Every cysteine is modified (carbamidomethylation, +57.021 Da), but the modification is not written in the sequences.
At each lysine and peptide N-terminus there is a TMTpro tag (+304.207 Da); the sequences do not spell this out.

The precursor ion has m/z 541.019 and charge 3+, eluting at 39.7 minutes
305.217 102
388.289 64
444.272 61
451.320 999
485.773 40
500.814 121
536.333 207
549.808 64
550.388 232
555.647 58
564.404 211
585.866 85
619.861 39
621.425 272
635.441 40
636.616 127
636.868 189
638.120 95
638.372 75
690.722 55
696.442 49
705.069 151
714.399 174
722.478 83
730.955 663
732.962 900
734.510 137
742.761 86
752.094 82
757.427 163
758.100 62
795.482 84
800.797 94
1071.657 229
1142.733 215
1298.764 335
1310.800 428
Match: NRQAILAVK
ID confidence: 95%
Modifications: only the fixed ones
Molecular formula: C60[13C]14H131N17[15N]4O18
Calculated monoisotopic mass: 1620.0332 Da
Explained intensity: 37%
Cleavages seen: 4 of 8
Source protein: Pleckstrin homology-like domain family A member 1 (PHLDA1, Q8WV24)
Protein positions: 285-293
Precursor neutral mass: 1620.035 Da
Order not fixed by the main ion series: N1-I5
Peak assignments: y1 (451.320) | y3 (621.425) | y2 (550.388) | b7 (1071.657) | b7(2+) (536.333) | b4-NH3 (757.427) | y4 (734.510) | b6(2+) (500.814) | intact tag (305.217) | b8(2+) (585.866) | b5(2+) (444.272)

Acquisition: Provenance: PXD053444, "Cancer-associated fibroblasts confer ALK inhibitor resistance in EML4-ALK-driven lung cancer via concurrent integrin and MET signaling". Source species: Homo sapiens. Experimental condition: run type: fraction series; extract: whole proteome (no phospho-enrichment); tmt channels: vehicle (DMSO) or ALK inhibitor (AL1), monoculture or coculture with fibroblasts, 4 replicates each; fraction: 22. The enzyme used for digestion was trypsin. Instrument: Q Exactive.